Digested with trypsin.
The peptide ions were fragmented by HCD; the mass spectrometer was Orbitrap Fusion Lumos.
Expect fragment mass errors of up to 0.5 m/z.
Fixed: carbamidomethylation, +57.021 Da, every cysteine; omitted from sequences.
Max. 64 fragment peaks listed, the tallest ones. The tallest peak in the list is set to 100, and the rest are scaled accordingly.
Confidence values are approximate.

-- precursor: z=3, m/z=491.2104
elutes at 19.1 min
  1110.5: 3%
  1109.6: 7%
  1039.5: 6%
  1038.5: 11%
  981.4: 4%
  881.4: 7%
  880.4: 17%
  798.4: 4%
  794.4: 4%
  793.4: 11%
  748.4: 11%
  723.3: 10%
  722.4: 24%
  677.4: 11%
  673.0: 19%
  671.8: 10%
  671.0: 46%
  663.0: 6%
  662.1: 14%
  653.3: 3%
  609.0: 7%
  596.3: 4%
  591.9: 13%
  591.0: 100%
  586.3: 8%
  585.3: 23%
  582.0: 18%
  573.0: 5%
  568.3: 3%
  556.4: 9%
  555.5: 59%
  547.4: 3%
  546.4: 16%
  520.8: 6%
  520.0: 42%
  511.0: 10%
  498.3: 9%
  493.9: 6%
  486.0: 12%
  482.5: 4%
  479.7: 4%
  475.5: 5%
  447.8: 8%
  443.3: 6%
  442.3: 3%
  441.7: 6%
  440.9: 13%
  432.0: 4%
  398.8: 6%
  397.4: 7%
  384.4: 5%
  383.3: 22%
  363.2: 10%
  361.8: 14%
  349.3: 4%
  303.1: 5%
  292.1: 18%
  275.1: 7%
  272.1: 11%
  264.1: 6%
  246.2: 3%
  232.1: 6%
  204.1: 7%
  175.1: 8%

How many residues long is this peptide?
Length: 14 residues.

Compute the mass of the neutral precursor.
1470.609 Da, calculated as (m/z − 1.00728) × 3.

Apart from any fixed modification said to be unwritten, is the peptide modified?
Modifications to report: none.

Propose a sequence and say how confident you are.
MCAAGTSAHSDHAR
Estimated probability: 0.99

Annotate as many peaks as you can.
m/z 591.0: y12++
m/z 555.5: y11++
m/z 671.0: y13++
m/z 520.0: y10++
m/z 722.4: y6+
m/z 585.3: y5+
m/z 383.3: y3+
m/z 292.1: b2+
m/z 582.0: y12-H2O++
m/z 880.4: y8+
m/z 546.4: y11-H2O++
m/z 361.8: y6++
m/z 440.9: y8++
m/z 1038.5: y10+
m/z 793.4: y7+
m/z 723.3: y6+ isotope
m/z 363.2: b3+
m/z 511.0: y10-H2O++
m/z 498.3: y4+
m/z 175.1: y1+
m/z 586.3: y5+ isotope
m/z 447.8: y13+++
m/z 1109.6: y11+
m/z 881.4: y8+ isotope
m/z 397.4: y7++
m/z 1039.5: y10+ isotope
m/z 264.1: a2+
m/z 384.4: y3+ isotope
m/z 794.4: y7+ isotope
m/z 981.4: y9+
m/z 246.2: y2+
m/z 1110.5: y11+ isotope
m/z 568.3: y5-NH3+